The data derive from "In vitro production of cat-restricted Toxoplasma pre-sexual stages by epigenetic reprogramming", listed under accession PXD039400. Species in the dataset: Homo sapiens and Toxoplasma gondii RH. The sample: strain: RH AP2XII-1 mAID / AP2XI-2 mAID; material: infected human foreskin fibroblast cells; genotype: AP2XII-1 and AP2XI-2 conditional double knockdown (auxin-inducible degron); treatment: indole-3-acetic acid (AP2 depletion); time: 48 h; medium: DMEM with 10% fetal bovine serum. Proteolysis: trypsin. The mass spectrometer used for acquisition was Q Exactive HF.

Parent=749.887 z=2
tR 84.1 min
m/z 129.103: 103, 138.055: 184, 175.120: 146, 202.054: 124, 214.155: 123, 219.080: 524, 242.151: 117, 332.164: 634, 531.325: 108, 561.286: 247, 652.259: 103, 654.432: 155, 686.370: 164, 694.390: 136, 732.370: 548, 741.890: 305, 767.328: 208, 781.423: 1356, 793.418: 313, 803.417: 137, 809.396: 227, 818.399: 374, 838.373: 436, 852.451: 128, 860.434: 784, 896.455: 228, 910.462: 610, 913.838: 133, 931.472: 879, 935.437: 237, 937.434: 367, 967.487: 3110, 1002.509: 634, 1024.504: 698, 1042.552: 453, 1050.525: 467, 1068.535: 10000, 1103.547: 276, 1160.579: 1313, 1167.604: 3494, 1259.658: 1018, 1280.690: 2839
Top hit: AM(+15.99)LVTGESYAALTR [confident]
Mods: oxidation on M2
Intensity explained: 68%
Backbone bonds with an ion: 9 of 13
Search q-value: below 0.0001
Residues whose order the peaks leave open: A1-M2, A10-T13
Identified fragments: y1 = 175.120; y5 = 531.325; y6 = 694.390; y7 = 781.423; y8 = 910.462; y9 = 967.487; y10 = 1068.535; y11 = 1167.604; y12 = 1280.690; b2 = 219.080; b3 = 332.164; y10-H2O = 1050.525